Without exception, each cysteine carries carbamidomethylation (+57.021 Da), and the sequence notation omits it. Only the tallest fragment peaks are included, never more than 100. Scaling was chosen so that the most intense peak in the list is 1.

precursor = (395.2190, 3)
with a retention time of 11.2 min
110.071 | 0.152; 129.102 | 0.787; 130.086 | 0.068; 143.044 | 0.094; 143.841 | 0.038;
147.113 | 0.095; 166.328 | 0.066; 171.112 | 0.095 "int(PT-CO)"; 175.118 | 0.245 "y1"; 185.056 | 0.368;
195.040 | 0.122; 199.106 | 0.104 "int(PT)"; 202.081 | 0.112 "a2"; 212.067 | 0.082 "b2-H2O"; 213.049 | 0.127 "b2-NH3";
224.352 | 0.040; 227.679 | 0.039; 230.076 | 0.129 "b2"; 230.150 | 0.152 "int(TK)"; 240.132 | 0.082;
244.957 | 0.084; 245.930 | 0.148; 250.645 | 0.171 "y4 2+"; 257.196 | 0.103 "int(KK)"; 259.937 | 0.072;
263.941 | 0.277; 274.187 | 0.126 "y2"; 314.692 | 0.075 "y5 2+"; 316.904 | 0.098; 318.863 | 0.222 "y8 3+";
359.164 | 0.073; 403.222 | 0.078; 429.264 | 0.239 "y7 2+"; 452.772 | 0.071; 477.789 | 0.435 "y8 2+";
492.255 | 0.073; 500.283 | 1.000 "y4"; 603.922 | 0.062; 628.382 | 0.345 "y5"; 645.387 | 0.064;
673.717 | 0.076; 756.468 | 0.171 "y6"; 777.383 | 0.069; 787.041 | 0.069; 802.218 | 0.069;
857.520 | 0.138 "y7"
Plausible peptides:
* DNPTKKPEVR: 0.99
Modifications: none; Monoisotopic mass: 1182.6357 Da; Explained intensity: 55%; Cleavages seen: 7 of 9; Measured neutral mass: 1182.635 Da

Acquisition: Sample details: run type: standard. Method used for fragmentation: HCD. The sample consists of synthetic peptides.